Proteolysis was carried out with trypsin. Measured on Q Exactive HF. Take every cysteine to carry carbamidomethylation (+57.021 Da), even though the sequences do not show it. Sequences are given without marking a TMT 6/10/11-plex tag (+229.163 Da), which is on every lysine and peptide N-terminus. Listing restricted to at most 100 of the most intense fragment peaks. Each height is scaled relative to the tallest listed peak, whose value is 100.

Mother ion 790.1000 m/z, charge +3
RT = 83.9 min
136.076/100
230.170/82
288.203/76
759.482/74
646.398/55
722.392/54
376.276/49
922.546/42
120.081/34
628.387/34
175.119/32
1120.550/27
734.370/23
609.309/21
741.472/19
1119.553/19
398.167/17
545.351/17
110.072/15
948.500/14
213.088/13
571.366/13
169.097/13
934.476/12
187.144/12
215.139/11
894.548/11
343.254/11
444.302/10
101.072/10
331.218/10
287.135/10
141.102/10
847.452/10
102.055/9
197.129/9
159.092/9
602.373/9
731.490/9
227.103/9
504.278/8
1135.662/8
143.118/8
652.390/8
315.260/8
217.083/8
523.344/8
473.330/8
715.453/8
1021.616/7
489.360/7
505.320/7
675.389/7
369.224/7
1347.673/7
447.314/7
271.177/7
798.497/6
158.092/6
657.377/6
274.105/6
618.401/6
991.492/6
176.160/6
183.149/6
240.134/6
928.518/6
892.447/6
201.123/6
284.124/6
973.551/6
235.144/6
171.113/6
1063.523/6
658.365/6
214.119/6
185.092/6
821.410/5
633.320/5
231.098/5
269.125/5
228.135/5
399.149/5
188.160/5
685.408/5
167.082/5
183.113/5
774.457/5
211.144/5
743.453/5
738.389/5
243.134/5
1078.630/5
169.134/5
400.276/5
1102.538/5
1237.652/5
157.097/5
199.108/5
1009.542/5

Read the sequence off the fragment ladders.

With a charge of 3+, the precursor at m/z 790.1000 amounts to 2367.278 Da as a neutral molecule.

Stepping through the y ions from the C-terminus, beginning from water plus a proton (19.018):
y1 175.119: +156.101 = R
y2 288.203: +113.084 = L/I
y4 504.278: +216.075 = a gap that fits D + T, or E + S (order open)
y5 633.320: +129.042 = E
y6 734.370: +101.050 = T
y7 847.452: +113.082 = L/I
y8 948.500: +101.048 = T
y9 1063.523: +115.023 = D
y10 1120.550: +57.027 = G
y(n) 1347.673: +227.123 = a gap that fits A + R, or L/I + N, or Q + V (order open)
MH+ - last y ion: 1020.61 = a gap, not read here

b series, read from the N-terminus, beginning at a proton (1.007):
b1 331.218: +330.211 = T with the terminal +229.16
b2 444.302: +113.084 = L/I
b3 545.351: +101.049 = T
b4 646.398: +101.047 = T
b5 759.482: +113.084 = L/I
b6 922.546: +163.064 = Y
b7 1021.616: +99.070 = V
b8 1078.630: +57.014 = G
b9 1135.662: +57.032 = G

From b 1135.662, y 1120.550 and the neutral mass: 113.08 = L/I

Sequence with mass gaps: TLTTLYVGGLGDTLTE<gap 216.075>LR. Leu and Ile weigh the same, so both are written L.

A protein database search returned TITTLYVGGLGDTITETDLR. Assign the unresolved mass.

Gap 216.075 -> TD (216.075)
Its calculated mass is 2367.274 Da, and the precursor gives 2367.278.

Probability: 99%
What each peak is:
102.055  immonium E
136.076  immonium Y
143.118  internal-GL-CO
157.097  internal-VG
158.092  y1-NH3+
171.113  internal-GL
175.119  y1+
187.144  internal-IT-CO
197.129  internal-IT-H2O
213.088  internal-TE-H2O
214.119  internal-VGG
215.139  internal-IT
217.083  internal-DT
228.135  internal-GGL
230.170  whole tag
231.098  internal-TE
271.177  y2-NH3+
274.105  internal-GDT
288.203  y2+
331.218  b1+
444.302  b2+
504.278  y4+
545.351  b3+
618.401  a4+
628.387  b4-H2O+
633.320  y5+
646.398  b4+
731.490  a5+
734.370  y6+
741.472  b5-H2O+
759.482  b5+
847.452  y7+
894.548  a6+
922.546  b6+
948.500  y8+
1021.616  b7+
1063.523  y9+
1078.630  b8+
1102.538  y10-H2O+
1120.550  y10+
1135.662  b9+
1347.673  y13+